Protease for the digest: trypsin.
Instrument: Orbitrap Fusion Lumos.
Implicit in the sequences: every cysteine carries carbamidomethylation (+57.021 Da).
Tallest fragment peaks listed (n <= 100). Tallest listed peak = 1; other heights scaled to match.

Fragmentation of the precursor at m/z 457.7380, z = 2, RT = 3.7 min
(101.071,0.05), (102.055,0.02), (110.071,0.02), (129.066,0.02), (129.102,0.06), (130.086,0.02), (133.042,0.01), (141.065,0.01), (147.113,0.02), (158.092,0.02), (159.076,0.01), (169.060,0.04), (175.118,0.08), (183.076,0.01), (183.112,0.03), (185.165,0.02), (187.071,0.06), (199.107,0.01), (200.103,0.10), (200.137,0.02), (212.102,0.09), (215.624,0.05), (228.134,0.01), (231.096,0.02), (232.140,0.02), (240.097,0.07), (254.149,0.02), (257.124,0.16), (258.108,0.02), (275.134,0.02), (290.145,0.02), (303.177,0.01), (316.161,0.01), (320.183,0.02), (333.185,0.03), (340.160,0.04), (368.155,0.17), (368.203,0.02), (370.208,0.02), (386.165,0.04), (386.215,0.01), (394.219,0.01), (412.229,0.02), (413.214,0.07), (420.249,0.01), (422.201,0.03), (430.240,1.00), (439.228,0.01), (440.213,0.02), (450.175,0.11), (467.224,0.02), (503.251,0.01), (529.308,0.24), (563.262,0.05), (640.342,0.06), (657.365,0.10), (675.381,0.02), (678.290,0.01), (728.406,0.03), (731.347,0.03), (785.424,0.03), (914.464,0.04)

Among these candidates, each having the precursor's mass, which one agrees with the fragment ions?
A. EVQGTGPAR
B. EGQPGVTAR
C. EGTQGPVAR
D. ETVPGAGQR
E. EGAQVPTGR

Option E, EGAQVPTGR.

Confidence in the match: 99%
Fragment ions: y1 at 175.12, y2 at 232.14, y3 at 333.19, y4 at 430.24, y4^2 at 215.62, y5 at 529.31, y6 at 657.37, y7 at 728.41, y8 at 785.42, b2 at 187.07, b3 at 258.11, b4 at 386.17, y1-NH3 at 158.09, y3-NH3 at 316.16, y4-H2O at 412.23, y4-NH3 at 413.21, y6-NH3 at 640.34, y6-H2O^2 at 320.18, b2-H2O at 169.06, b3-H2O at 240.10, b4-H2O at 368.16, b5-H2O at 467.22, a1 at 102.06, a2 at 159.08, p at 914.46, internal GA at 129.07, internal PT at 199.11, internal AQ at 200.10, internal QV-CO at 200.14, internal QV at 228.13, internal GAQ at 257.12, Imm-Q at 101.07